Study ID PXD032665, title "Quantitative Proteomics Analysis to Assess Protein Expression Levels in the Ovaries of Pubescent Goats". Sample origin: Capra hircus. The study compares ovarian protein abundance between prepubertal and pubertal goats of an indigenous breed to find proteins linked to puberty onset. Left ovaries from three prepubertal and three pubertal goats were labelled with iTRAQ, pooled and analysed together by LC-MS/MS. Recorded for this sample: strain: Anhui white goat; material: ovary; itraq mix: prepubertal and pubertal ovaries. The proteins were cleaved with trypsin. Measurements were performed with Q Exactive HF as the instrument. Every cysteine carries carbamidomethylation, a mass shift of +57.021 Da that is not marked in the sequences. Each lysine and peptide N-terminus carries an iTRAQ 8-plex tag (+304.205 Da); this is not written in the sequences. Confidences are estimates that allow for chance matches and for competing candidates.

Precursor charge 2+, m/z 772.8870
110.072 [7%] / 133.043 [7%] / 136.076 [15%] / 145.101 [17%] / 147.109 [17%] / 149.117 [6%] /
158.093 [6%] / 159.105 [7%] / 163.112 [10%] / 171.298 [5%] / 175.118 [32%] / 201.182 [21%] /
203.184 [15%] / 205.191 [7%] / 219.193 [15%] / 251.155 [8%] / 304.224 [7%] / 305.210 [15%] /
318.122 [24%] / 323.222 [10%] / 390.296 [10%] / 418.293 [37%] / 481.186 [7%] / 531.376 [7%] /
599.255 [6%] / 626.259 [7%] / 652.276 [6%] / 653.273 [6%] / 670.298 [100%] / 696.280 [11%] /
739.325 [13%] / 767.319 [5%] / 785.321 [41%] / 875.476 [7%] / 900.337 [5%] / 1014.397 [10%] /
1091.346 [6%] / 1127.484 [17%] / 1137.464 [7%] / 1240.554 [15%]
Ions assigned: y1 at 175.12, y4 at 599.26, y5 at 670.30, y6 at 785.32, y7 at 900.34, y8 at 1014.40, y9 at 1127.48, b1 at 418.29, b2 at 531.38, b5 at 875.48, y1-17 at 158.09, y2-17 at 318.12, y3-17 at 481.19, y5-18 at 652.28, y5-17 at 653.27, y6-18 at 767.32, a1 at 390.30, imm C(cam) at 133.04, imm Y at 136.08, tag ion at 305.21
Rank 1: IINDN(+0.98)ATYCR, probability 0.99
Mods: deamidation on N5; Matched intensity: 63%; Bond coverage: 7 of 9; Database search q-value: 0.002; Observed mass: 1543.759 Da; Order taken from the database: T7-C9